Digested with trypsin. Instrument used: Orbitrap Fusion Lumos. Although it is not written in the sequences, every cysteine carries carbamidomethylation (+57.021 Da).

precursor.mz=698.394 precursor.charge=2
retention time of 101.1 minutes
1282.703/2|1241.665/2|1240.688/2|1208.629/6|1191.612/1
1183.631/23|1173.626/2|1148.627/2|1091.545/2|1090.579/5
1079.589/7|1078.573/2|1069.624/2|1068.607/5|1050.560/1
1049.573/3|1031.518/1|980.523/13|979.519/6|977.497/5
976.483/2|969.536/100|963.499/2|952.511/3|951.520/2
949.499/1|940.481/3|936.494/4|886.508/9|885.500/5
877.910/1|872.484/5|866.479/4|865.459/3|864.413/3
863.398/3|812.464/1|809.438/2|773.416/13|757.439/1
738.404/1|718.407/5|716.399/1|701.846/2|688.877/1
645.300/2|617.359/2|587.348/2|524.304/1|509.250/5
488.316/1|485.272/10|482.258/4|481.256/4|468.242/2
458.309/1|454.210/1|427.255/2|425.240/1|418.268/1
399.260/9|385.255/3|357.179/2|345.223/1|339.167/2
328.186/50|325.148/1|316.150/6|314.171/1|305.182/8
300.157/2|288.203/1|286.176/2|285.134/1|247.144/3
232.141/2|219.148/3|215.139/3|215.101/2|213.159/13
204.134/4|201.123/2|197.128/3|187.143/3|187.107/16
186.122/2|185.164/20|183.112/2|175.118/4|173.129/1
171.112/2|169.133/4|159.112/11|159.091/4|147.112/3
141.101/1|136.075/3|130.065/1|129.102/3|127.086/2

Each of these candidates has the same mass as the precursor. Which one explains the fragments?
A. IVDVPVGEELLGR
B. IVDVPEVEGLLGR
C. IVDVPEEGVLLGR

Candidate A, IVDVPVGEELLGR. Matched b and y ion counts: 18 for A, 14 for B and 14 for C.

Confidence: 99%
Assigned peaks:
169.133 → internal-VP-CO
171.112 → internal-LG
175.118 → y1
185.164 → a2
187.107 → internal-VD-CO
197.128 → internal-VP
213.159 → b2
215.101 → internal-VD
232.141 → y2
314.171 → internal-VDV
328.186 → b3
345.223 → y3
399.260 → a4
427.255 → b4
458.309 → y4
485.272 → y9(2+)
524.304 → b5
587.348 → y5
716.399 → y6
773.416 → y7
809.438 → b8
872.484 → y8
951.520 → y9-H2O
952.511 → y9-NH3
969.536 → y9
1068.607 → y10
1183.631 → y11
1282.703 → y12